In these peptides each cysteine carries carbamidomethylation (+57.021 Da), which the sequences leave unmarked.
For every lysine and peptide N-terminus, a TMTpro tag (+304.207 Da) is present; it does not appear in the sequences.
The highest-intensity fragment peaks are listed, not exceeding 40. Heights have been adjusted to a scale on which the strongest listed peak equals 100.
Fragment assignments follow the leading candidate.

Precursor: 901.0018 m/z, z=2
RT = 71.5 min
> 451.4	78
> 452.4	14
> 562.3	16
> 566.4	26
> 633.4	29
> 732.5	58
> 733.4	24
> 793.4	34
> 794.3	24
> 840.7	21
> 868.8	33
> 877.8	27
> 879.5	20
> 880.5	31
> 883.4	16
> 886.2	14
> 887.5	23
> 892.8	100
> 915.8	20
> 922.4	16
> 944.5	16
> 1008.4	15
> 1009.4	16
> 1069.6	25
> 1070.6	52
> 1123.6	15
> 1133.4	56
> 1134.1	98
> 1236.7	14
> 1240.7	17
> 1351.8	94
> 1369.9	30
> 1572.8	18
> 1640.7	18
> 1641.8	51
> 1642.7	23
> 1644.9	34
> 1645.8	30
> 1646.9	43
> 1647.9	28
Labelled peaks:
y(1): 451.4
y(1)+i: 452.4
b(2): 562.3
y(2): 566.4
b(3): 633.4
b(4): 732.5
b(4)+i: 733.4
y(4): 793.4
b(5): 879.5
y(5): 922.4
b(6): 1008.4
y(6): 1069.6
y(9)-NH3: 1351.8
Interpretation: QEAVFENLDK (99%)
Chemical formula: C68[13C]14H131N15[15N]4O25; Mass error: -1.3 ppm; Backbone bonds with an ion: 7 of 9; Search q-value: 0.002; From protein: Sulfide:quinone oxidoreductase, mitochondrial (SQOR, Q9Y6N5); Position in protein: 271-280

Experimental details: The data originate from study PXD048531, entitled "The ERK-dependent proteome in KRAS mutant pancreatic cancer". The sample under study is from Homo sapiens. Conditions of this sample: material: cultured cells; health: pancreatic ductal adenocarcinoma (KRAS mutant); extract: total peptides (global proteome); multiplexed conditions: SCH772984 1 uM vs vehicle (DMSO), 1 h and 24 h; fraction: 15. The peptides come from proteins digested with trypsin. Acquisition: CID on Orbitrap Fusion Lumos. Expect fragment mass errors of up to 0.5 m/z.